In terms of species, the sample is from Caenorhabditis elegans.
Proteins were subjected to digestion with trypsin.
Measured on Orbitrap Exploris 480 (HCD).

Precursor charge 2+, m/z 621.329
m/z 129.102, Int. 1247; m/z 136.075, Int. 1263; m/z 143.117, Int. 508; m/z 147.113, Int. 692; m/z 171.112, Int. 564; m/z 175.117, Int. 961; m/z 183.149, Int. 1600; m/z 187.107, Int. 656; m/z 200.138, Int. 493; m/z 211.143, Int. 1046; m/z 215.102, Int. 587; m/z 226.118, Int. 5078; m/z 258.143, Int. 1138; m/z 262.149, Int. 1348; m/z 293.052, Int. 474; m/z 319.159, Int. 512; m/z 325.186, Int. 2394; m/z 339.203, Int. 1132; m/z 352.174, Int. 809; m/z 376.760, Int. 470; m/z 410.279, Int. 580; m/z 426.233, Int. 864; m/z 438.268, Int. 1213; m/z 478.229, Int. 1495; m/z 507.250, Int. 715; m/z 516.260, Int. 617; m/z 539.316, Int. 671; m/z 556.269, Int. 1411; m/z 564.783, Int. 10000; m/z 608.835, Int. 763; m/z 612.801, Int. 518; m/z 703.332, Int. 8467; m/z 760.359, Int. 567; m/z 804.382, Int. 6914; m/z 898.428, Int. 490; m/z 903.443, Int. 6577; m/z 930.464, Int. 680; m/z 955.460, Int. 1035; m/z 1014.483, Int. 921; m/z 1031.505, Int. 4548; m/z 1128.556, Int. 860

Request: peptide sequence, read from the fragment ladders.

A precursor at m/z 621.329 with charge 2+ means a neutral mass of 1240.643 Da.

For the y series, read from the C-terminus and start from water plus a proton (19.018):
y1 175.117: +156.099 = R
y2 262.149: +87.032 = S
y4 478.229: +216.080 = perhaps D + T, or E + S (order unknown)
y6 703.332: +225.103 = perhaps P + Q (order unknown)
y7 804.382: +101.050 = T
y8 903.443: +99.061 = V
y9 1031.505: +128.062 = Q
y10 1128.556: +97.051 = P
Mass difference, last y ion to MH+: 113.09 = L/I

b ladder, starting at 1.007 for a proton, read from the N-terminus:
b2 211.143: +210.136 = perhaps L/I + P (order unknown)
b3 339.203: +128.060 = Q
b4 438.268: +99.065 = V
b5 539.316: +101.048 = T

What the steps support is LPQVT<225.103><216.080>SR; they leave the rest open. L stands for leucine or isoleucine, which have the same mass.

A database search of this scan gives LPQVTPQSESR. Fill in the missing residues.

225.103: PQ, 225.111 by calculation
216.080: SE, 216.075 by calculation
Total: 1240.641 Da calculated, 1240.643 Da from the precursor.

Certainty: 99%
Peak assignments: y1 (175.117) | a2 (183.149) | b2 (211.143) | internal PQ (226.118) | y2 (262.149) | internal PQV (325.186) | b3 (339.203) | y6++ (352.174) | internal PQVT (426.233) | b4 (438.268) | y4 (478.229) | y9-H2O++ (507.250) | y9++ (516.260) | b5 (539.316) | y10-NH3++ (556.269) | y10++ (564.783) | prec-NH3++ (612.801) | y6 (703.332) | y7 (804.382) | y8 (903.443) | y9-NH3 (1014.483) | y9 (1031.505) | y10 (1128.556)